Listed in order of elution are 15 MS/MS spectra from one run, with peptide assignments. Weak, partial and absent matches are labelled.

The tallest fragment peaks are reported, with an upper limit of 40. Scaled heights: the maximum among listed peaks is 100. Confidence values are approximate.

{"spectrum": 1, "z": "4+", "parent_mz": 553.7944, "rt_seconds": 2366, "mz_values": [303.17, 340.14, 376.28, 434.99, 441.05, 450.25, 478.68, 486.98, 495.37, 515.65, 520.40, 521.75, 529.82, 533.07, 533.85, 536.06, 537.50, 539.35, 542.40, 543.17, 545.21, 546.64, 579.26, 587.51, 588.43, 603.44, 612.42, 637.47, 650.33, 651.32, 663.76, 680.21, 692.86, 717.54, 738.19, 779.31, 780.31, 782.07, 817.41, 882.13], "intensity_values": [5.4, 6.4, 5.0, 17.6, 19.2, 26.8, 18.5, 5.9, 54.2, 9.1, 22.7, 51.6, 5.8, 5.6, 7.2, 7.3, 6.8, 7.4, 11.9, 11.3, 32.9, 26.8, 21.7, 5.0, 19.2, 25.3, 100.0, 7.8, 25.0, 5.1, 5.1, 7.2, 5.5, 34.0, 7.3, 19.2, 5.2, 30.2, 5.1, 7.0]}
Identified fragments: 303.17 y2; 441.05 b10+++; 450.25 y3; 478.68 b11+++; 495.37 y8++; 520.40 b7++; 521.75 b12+++; 579.26 y4; 587.51 y10++; 588.43 b14+++; 603.44 b9-H2O++; 612.42 b9++; 650.33 y5; 651.32 y5 iso1; 717.54 b11++; 779.31 y6; 780.31 y6 iso1; 782.07 b12++; 817.41 b13++; 882.13 b14++
Candidate: K(+229.16)RDPPSEPSPLEAEFQR (0.95)
Mods: a TMT 6/10/11-plex tag on K1; Theoretical neutral mass: 2211.1487 Da; Backbone bonds with an ion: 8 of 16; Organism: Homo sapiens

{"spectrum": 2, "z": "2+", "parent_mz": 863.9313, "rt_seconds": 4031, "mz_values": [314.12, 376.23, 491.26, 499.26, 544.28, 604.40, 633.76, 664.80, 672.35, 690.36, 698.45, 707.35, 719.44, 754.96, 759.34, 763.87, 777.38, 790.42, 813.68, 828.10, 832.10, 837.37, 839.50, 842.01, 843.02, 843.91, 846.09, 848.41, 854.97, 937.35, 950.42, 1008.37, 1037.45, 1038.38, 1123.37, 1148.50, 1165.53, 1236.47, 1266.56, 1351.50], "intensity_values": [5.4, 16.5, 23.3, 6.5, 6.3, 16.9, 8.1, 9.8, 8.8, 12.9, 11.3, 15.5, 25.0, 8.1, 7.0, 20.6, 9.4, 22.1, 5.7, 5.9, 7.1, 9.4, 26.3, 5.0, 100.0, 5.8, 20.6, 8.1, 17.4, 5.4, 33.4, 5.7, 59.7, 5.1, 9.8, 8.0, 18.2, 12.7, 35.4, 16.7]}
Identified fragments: 314.12 b3; 376.23 y1; 491.26 y2; 544.28 b5-H2O; 604.40 y3; 633.76 y9++; 672.35 b6-H2O; 690.36 b6; 698.45 y10-H2O++; 707.35 y10++; 719.44 y4; 754.96 y11-H2O++; 759.34 b7-H2O; 763.87 y11++; 777.38 b7; 790.42 y5; 854.97 p-H2O++; 937.35 b8; 950.42 y6; 1008.37 b9; 1037.45 y7; 1038.38 y7 iso1; 1123.37 b10; 1148.50 y8-NH3; 1165.53 y8; 1236.47 b11; 1266.56 y9; 1351.50 b12
Candidate: AELFTQSC(+57.02)ADLDK(+229.16) (0.99)
Mods: carbamidomethylation on C8 and a TMT 6/10/11-plex tag on K13; Theoretical neutral mass: 1725.8446 Da; Backbone bonds with an ion: 11 of 12; Organism: Homo sapiens

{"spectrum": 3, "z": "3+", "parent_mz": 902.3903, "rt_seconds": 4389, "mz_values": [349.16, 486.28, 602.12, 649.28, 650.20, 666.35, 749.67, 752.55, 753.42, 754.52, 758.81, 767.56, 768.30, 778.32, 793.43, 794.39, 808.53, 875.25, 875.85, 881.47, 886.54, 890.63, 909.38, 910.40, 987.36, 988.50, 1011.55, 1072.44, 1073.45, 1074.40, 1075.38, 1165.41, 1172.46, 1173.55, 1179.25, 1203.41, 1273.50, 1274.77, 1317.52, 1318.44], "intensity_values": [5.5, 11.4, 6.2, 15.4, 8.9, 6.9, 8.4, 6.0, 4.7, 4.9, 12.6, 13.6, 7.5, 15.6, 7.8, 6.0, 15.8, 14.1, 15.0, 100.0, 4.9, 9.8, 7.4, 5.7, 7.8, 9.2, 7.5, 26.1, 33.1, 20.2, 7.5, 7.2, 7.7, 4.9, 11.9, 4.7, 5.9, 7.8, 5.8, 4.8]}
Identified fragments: 349.16 y3; 486.28 y4; 649.28 y5; 666.35 b4; 758.81 b13-H2O++ or b13-NH3++; 767.56 b13++; 778.32 y6; 909.38 y7; 987.36 b7; 1072.44 y8; 1317.52 b11; 1318.44 b11 iso1
Candidate: (+229.16)-FGTMSSM(+15.99)SGADDTVYMEYHSSR as its M+1 isotope (0.85) or (+229.16)-FGTM(+15.99)SSMSGADDTVYMEYHSSR as its M+1 isotope (0.10)
The site of the modification is ambiguous.
Mods: a TMT 6/10/11-plex tag on the N-terminus and oxidation on M7; Theoretical neutral mass: 2703.1454 Da; Backbone bonds with an ion: 10 of 21; Organism: Homo sapiens

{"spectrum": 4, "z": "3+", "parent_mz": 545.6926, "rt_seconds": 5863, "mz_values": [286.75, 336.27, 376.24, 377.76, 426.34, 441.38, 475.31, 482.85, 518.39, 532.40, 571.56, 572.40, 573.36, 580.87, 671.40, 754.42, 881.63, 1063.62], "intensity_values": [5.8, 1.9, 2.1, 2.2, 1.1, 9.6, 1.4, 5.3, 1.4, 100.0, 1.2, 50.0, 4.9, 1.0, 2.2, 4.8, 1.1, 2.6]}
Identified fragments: 286.75 y3++; 376.24 y1; 377.76 b5++; 441.38 y6++; 475.31 y2; 482.85 b7++; 532.40 b8++; 572.40 y3; 573.36 y3 iso1; 671.40 y4; 754.42 b5; 881.63 y6; 1063.62 b8
Candidate: K(+229.16)GPELPLVPVK(+229.16) (0.80) or (+229.16)-KGPELPLVPVK(+229.16) (0.20)
The site of the modification is ambiguous.
Organism: Homo sapiens

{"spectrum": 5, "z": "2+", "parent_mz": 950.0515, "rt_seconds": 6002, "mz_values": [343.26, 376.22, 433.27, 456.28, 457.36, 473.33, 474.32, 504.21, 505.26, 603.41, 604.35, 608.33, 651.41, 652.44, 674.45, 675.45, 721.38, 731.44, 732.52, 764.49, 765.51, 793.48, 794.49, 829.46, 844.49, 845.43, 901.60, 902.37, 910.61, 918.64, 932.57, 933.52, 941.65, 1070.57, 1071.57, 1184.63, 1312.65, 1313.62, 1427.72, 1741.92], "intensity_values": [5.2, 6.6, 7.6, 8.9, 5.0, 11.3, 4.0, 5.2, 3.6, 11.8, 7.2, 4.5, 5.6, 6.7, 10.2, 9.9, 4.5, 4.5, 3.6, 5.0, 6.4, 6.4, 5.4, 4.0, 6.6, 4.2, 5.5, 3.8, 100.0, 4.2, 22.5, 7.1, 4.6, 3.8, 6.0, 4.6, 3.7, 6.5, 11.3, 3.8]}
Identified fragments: 376.22 y1; 456.28 y2-NH3; 473.33 y2; 474.32 y2 iso1; 603.41 a4; 829.46 y5; 844.49 b7; 845.43 b7 iso1; 1070.57 b9; 1312.65 b11
Candidate: (+229.16)-GSEQGGVLLLENPK(+229.16) (0.75) or other (0.25)

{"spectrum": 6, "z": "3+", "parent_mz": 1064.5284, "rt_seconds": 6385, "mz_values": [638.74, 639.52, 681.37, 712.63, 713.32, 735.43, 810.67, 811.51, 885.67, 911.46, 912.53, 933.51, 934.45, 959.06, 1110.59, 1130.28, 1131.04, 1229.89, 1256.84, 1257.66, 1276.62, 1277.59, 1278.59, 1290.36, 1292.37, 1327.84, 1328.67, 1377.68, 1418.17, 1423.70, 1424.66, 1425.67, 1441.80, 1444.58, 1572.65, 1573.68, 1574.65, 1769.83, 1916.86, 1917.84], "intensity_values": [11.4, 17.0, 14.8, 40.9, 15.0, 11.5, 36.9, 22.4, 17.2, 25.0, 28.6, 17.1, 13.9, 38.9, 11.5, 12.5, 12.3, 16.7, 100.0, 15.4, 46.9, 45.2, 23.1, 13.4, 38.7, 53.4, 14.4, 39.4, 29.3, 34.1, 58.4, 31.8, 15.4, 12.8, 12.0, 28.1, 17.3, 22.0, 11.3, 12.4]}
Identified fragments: 638.74 y9++; 681.37 b7; 712.63 y10++; 713.32 b15-H2O++; 810.67 y12++; 1276.62 y9; 1277.59 y9 iso1; 1423.70 y10; 1572.65 b16
Candidate: DPVQVAAPSDHGVGIEPVFPENTENSEK(+229.16) (0.60) or other (0.40)

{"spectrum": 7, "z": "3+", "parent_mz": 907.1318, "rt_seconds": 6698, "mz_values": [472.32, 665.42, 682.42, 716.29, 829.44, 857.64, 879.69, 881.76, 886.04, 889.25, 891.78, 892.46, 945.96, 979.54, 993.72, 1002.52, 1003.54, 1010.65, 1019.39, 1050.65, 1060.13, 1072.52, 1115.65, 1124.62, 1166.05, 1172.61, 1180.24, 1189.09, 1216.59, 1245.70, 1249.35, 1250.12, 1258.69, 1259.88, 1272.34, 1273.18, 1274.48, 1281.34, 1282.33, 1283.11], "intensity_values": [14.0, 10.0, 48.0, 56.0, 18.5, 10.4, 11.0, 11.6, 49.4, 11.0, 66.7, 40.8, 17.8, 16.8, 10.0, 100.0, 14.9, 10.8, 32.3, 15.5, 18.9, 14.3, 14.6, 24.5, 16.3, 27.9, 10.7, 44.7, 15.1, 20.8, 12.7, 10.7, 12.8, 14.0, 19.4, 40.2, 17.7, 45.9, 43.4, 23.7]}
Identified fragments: 472.32 b2; 665.42 y6-NH3; 682.42 y6; 716.29 b4; 829.44 b5; 945.96 y18++; 979.54 y9-NH3; 993.72 y19-H2O++; 1002.52 y19++; 1010.65 b17-H2O++; 1019.39 b17++; 1050.65 y10-NH3; 1060.13 y20++; 1072.52 b8-H2O; 1115.65 y21-H2O++; 1124.62 y21++; 1166.05 b20++; 1180.24 y22-H2O++; 1189.09 y22++; 1216.59 b21++; 1273.18 b22++
Candidate: (+229.16)-LEEDISSSMTNS(+27.99)TAASRPPVTLR (0.25) or (+229.16)-LEEDISSSMTNST(+27.99)AASRPPVTLR (0.15) or (+229.16)-LEEDISSSMT(+27.99)NSTAASRPPVTLR (0.15) or (+229.16)-LEEDISSS(+27.99)MTNSTAASRPPVTLR (0.15) or other (0.30)
The site of the modification is ambiguous.

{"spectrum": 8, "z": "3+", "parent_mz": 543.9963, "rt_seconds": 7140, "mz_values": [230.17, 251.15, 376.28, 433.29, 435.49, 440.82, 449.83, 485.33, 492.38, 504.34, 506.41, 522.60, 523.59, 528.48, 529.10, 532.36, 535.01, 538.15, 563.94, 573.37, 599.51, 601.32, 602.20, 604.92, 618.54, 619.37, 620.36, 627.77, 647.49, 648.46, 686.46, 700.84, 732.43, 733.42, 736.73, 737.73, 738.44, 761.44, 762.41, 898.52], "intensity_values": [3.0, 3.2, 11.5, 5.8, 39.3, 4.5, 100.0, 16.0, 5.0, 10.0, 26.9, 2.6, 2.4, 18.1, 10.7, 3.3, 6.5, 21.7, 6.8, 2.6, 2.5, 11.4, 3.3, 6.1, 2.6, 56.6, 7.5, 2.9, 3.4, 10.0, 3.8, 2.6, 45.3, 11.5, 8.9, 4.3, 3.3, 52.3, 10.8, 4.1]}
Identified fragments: 376.28 y1; 435.49 y5++; 440.82 b6-H2O++; 449.83 b6++; 504.34 y2; 506.41 b7++; 538.15 p-H2O+++; 563.94 b8++; 573.37 b3-H2O; 601.32 y3-H2O; 602.20 y3-H2O iso1; 619.37 y3; 627.77 b9++; 648.46 b4; 732.43 y4; 733.42 y4 iso1; 761.44 b5; 762.41 b5 iso1; 898.52 b6
Candidate: (+229.16)-TLFGLHLS(+27.99)QK(+229.16) (0.90)
Mods: a TMT 6/10/11-plex tag on the N-terminus, formylation on S8 and a TMT 6/10/11-plex tag on K10; Theoretical neutral mass: 1628.9656 Da; Backbone bonds with an ion: 6 of 9; Organism: Homo sapiens

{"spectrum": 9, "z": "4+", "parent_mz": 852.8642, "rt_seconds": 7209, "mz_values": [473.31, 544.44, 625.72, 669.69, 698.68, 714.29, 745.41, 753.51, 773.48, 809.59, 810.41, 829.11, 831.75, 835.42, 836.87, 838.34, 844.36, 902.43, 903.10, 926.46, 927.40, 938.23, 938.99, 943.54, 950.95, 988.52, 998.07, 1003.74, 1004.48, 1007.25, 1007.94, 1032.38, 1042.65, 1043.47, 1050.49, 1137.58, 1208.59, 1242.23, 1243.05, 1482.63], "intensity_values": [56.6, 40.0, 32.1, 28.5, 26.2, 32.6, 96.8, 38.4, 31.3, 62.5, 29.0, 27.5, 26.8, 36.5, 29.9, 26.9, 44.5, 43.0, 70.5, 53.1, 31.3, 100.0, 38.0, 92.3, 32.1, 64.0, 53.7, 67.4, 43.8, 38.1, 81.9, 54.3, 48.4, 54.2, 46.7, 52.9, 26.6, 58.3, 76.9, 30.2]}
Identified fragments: 714.29 y6; 809.59 b13++; 829.11 b14-H2O++ or y7; 838.34 b14++; 902.43 b15++; 926.46 y8; 927.40 y8 iso1; 938.23 b16++; 1003.74 b17++; 1242.23 b21++
Candidate: (+229.16)-IEHTYTGGVDSDLGEAMSDC(+57.02)DPDGPLMC(+57.02)H (0.90)
Mods: a TMT 6/10/11-plex tag on the N-terminus, carbamidomethylation on C20 and carbamidomethylation on C28; Theoretical neutral mass: 3407.4253 Da; Backbone bonds with an ion: 7 of 28; Organism: Homo sapiens

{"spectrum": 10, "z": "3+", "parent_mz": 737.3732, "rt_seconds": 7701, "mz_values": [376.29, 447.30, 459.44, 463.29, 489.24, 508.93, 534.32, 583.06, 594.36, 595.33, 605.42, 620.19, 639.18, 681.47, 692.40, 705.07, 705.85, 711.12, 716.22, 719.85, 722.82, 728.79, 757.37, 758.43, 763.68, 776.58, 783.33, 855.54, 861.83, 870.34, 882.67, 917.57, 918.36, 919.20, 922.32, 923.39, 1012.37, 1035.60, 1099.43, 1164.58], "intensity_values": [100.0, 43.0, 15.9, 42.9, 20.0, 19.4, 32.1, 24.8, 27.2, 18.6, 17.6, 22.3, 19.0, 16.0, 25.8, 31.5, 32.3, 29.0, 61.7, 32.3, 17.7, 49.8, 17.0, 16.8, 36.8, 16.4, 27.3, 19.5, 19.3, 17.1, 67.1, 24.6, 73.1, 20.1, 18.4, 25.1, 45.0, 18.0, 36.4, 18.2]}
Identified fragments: 376.29 y1; 447.30 y2; 459.44 y5++; 508.93 b8-H2O++; 594.36 y3; 757.37 y4; 917.57 y5 or b14++
Candidate: (+229.16)-ATVGFESLEEC(+57.02)YM(+15.99)AK(+229.16) as its M+1 isotope (0.55) or other (0.45)

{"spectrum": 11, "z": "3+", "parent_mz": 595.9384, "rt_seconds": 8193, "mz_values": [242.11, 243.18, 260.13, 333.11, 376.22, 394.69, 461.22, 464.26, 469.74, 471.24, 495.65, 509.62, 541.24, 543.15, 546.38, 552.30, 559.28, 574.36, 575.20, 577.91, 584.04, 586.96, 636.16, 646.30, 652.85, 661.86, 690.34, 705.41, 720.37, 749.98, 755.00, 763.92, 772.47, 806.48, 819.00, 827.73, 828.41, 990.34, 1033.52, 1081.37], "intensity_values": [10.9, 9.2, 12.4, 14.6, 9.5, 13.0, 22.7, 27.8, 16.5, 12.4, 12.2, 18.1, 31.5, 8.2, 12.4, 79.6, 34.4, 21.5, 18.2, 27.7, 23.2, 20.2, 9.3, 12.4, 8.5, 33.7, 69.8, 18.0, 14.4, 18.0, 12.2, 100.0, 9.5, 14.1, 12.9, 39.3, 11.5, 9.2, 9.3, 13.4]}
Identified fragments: 242.11 y2-H2O; 260.13 y2; 461.22 b6++; 464.26 y4; 541.24 b7++ or b3-H2O; 559.28 b3; 574.36 y5-H2O; 646.30 b4; 652.85 b9-H2O++; 661.86 b9++; 690.34 b10++; 705.41 y6; 755.00 b11-H2O++; 763.92 b11++; 806.48 b5; 819.00 b12-H2O++; 827.73 b12++; 1081.37 b7
Candidate: (+229.16)-EAESC(+57.02)DC(+57.02)LQGFQL (0.99)
Mods: a TMT 6/10/11-plex tag on the N-terminus, carbamidomethylation on C5 and carbamidomethylation on C7; Theoretical neutral mass: 1784.7912 Da; Backbone bonds with an ion: 9 of 12

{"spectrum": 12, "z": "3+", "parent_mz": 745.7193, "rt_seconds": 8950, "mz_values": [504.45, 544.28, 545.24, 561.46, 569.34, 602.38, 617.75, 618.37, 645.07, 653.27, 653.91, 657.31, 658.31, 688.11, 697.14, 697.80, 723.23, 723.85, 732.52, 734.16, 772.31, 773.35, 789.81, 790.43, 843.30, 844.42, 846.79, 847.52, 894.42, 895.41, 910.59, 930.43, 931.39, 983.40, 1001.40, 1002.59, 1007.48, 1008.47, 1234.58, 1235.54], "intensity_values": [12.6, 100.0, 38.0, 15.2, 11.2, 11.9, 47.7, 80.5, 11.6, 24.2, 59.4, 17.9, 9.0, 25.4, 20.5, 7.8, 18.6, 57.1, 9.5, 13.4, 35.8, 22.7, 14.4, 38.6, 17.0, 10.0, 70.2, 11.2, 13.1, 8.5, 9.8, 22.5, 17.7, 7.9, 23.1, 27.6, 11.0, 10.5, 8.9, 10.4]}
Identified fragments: 544.28 y5; 545.24 y5 iso1; 617.75 b10++; 653.27 b11++; 657.31 y6; 658.31 y6 iso1; 697.14 b12++; 732.52 b13++; 772.31 y7; 773.35 y7 iso1; 789.81 b14++; 843.30 y8; 844.42 y8 iso1; 846.79 b15++; 894.42 b7; 895.41 b7 iso1; 930.43 y9; 983.40 y10-H2O; 1001.40 y10; 1002.59 b18++; 1007.48 b8; 1234.58 b10
Candidate: (+229.16)-FGGC(+57.02)GSVLNIASADLPNTGR (0.90)
Mods: a TMT 6/10/11-plex tag on the N-terminus and carbamidomethylation on C4; Theoretical neutral mass: 2234.1317 Da; Backbone bonds with an ion: 9 of 19; Organism: Homo sapiens

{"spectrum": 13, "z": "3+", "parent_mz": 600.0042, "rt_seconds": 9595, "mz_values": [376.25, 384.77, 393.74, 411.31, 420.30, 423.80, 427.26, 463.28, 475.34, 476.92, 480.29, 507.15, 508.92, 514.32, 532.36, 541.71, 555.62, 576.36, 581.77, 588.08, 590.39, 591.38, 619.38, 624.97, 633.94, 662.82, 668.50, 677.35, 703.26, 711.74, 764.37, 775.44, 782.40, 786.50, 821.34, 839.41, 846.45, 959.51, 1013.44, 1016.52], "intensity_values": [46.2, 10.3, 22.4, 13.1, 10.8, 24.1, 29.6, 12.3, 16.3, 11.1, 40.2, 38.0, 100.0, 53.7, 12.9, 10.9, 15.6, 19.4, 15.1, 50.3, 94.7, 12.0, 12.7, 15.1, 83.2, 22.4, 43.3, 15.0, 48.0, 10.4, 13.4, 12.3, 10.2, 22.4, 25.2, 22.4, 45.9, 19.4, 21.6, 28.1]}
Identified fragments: 376.25 y1; 411.31 y6-H2O++; 420.30 y6++; 423.80 b6++; 463.28 y2; 476.92 y7++; 480.29 b7++; 508.92 b8++; 514.32 y3-H2O; 532.36 y3; 590.39 b9++; 619.38 y4; 624.97 b10-H2O++; 633.94 b10++; 668.50 b11++; 711.74 b12++ or y12++; 764.37 y5-H2O; 775.44 b5; 782.40 y5; 839.41 y6; 846.45 b6; 959.51 b7; 1016.52 b8
Candidate: (+229.16)-FLPGMAIGYSS(-18.01)SK(+229.16) (0.70) or (+229.16)-FLPGMAIGYSSS(-18.01)K(+229.16) (0.15) or other (0.15)
The site of the modification is ambiguous.
Organism: Homo sapiens

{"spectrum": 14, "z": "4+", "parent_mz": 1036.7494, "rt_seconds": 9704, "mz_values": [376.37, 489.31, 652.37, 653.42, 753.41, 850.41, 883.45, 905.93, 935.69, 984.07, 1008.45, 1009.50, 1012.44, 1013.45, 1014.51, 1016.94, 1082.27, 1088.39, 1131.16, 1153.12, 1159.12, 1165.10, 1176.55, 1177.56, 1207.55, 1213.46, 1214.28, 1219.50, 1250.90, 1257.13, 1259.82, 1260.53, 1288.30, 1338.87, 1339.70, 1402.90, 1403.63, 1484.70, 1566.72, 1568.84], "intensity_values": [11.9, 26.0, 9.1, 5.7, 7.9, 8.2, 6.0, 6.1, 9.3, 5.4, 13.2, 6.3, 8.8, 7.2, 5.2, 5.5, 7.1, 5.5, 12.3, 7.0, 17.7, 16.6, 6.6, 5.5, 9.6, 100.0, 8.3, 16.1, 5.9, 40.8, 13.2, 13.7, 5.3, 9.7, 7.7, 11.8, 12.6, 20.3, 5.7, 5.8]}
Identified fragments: 376.37 y1; 489.31 y2; 652.37 y3; 753.41 y4; 850.41 b6; 1008.45 b8; 1009.50 b8 iso1; 1176.55 y7; 1177.56 y7 iso1; 1257.13 y32+++; 1259.82 b22++; 1288.30 b23++; 1338.87 b24++; 1402.90 b26++; 1568.84 y11
Candidate: (+229.16)-GSSYLISAPEGGSVEC(+57.02)VDQHSQGTGAYYMETYLK(+229.16) as its M+1 isotope (0.85) or other (0.15)
Mods: a TMT 6/10/11-plex tag on the N-terminus, carbamidomethylation on C16 and a TMT 6/10/11-plex tag on K34; Theoretical neutral mass: 4141.9655 Da; Backbone bonds with an ion: 12 of 33; Organism: Homo sapiens

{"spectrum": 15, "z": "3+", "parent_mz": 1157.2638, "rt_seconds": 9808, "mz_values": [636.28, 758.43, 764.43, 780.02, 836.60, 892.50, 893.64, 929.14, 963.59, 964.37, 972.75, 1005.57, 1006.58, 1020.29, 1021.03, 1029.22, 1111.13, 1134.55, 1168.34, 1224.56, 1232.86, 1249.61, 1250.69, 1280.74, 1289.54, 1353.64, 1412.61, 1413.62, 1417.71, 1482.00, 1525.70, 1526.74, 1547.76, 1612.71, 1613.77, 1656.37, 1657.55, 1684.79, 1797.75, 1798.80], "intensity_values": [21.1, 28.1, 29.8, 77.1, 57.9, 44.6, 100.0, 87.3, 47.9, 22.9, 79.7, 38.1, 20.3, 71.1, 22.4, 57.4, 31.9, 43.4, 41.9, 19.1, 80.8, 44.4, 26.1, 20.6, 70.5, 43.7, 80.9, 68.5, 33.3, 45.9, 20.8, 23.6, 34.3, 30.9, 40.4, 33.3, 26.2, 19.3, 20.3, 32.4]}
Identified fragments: 636.28 y3; 758.43 b3; 764.43 y4; 780.02 b10++; 836.60 b11++; 892.50 y5; 893.64 b12++; 929.14 b13++; 963.59 b14-H2O++; 972.75 b14++; 1005.57 y6; 1006.58 y6 iso1; 1029.22 b15++; 1134.55 y7; 1168.34 b17++; 1224.56 b18-NH3++; 1232.86 b18++; 1249.61 y8; 1250.69 y8 iso1; 1289.54 b19++; 1353.64 b20++; 1412.61 y9; 1413.62 y9 iso1; 1417.71 b21++; 1482.00 b22++; 1525.70 y10; 1612.71 y11; 1797.75 y13
Candidate: (+229.16)-NGK(+229.16)PENNTMNINASIYDEIQQEMK(+229.16) as its M+1 isotope (0.45) or (+229.16)-NGK(+229.16)PENNTMNIN(+0.98)ASIYDEIQQEMK(+229.16) (0.20) or (+229.16)-N(+0.98)GK(+229.16)PENNTMNINASIYDEIQQEMK(+229.16) (0.15) or (+229.16)-NGK(+229.16)PENN(+0.98)TMNINASIYDEIQQEMK(+229.16) (0.05) or other (0.15)
A deamidated peptide is hard to tell from a heavier isotope of the unmodified one.
Organism: Homo sapiens

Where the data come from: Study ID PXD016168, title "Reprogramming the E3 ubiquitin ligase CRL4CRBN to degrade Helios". The sample under study is from Homo sapiens. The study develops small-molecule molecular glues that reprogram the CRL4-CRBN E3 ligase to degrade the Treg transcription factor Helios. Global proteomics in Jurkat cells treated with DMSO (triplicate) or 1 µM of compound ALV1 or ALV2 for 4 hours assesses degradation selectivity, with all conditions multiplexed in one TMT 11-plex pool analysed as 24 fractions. Sample details: run type: fraction series; strain: Jurkat; material: cells; health: T-cell acute lymphoblastic leukemia cell line; time: 4 hours; tmt channels: vehicle (DMSO) x3, ALV1 1 µM, ALV2 1 µM; fraction: 6. For digestion, trypsin was used. Spectra from Orbitrap Fusion Lumos, fragmentation method CID. MS2 resolution: low (0.5 m/z tolerance).